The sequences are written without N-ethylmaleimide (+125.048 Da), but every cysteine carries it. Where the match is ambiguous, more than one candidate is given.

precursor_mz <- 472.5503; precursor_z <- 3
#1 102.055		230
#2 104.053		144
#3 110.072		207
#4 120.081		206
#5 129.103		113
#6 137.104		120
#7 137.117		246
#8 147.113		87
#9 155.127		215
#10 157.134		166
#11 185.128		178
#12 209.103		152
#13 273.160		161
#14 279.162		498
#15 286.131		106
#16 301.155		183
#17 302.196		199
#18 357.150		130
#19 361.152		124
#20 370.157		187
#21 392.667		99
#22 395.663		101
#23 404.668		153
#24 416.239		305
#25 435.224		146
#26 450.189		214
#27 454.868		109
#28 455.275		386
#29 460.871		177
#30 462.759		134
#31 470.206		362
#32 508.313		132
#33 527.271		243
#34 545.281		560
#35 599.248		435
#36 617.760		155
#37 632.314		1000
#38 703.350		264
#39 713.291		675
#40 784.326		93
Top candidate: MR(+10.01)GDENASENFK(+8.01)
Confidence: 99%
Modified residues: a heavy SILAC label on R2 and a heavy SILAC label on K12
Formula: C44[13C]12H88N12[15N]6O22S
Calculated monoisotopic mass: 1414.6266 Da
Matched intensity: 58%
Cleavages seen: 8 of 11
Precursor neutral mass: 1414.629 Da
Order taken from the database: M1-D4
Assignments: 632.31 y5, 713.29 b6, 545.28 y4, 599.25 b5, 470.21 b4, 416.24 y3, 703.35 y6, 137.12 y1-H2O, 527.27 y4-H2O, 102.06 imm. E, 155.13 y1, 120.08 imm. F, 302.20 y2, 104.05 imm. M, 357.15 b6++, 392.67 b7++, 784.33 b7

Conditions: The sample was taken from Drosophila melanogaster. Conditions of this sample: strain: S2R+; material: cells; silac mix: Hakai knockdown (heavy) vs lacZ control knockdown (light), forward. Enzyme used for proteolysis: trypsin. Fragment spectra were generated by HCD and measured on Q Exactive Plus.